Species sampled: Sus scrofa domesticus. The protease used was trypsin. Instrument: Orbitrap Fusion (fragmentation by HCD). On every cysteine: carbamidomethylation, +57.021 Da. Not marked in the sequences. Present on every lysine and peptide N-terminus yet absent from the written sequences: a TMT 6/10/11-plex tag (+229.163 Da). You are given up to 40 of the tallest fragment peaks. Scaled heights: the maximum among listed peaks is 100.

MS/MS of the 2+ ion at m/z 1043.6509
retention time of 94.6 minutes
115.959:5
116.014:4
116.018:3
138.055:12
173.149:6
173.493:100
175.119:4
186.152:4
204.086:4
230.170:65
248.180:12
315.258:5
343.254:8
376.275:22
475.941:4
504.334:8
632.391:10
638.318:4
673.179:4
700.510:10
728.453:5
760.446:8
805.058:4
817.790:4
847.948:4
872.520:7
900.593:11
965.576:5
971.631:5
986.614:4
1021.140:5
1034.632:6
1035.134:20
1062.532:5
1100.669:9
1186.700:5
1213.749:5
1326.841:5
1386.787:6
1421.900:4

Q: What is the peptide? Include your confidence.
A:
1. LKAEAELLQQQK | 0.90

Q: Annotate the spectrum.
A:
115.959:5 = none
116.014:4 = none
116.018:3 = none
138.055:12 = none
173.149:6 = none
173.493:100 = none
175.119:4 = none
186.152:4 = none
204.086:4 = none
230.170:65 = intact tag
248.180:12 = none
315.258:5 = a1+
343.254:8 = b1+
376.275:22 = y1+
475.941:4 = none
504.334:8 = y2+
632.391:10 = y3+
638.318:4 = none
673.179:4 = none
700.510:10 = b2+
728.453:5 = none
760.446:8 = y4+
805.058:4 = none
817.790:4 = none
847.948:4 = none
872.520:7 = y11++
900.593:11 = b4+
965.576:5 = none
971.631:5 = b5+
986.614:4 = y6+
1021.140:5 = none
1034.632:6 = prec-H2O++
1035.134:20 = prec-NH3++
1062.532:5 = none
1100.669:9 = b6+
1186.700:5 = y8+
1213.749:5 = b7+
1326.841:5 = b8+
1386.787:6 = y10+
1421.900:4 = none

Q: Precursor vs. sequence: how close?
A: m/z calculated: 1043.6456. Resulting error: +5.1 ppm.

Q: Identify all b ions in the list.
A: b1, b2, b4, b5, b6, b7 and b8.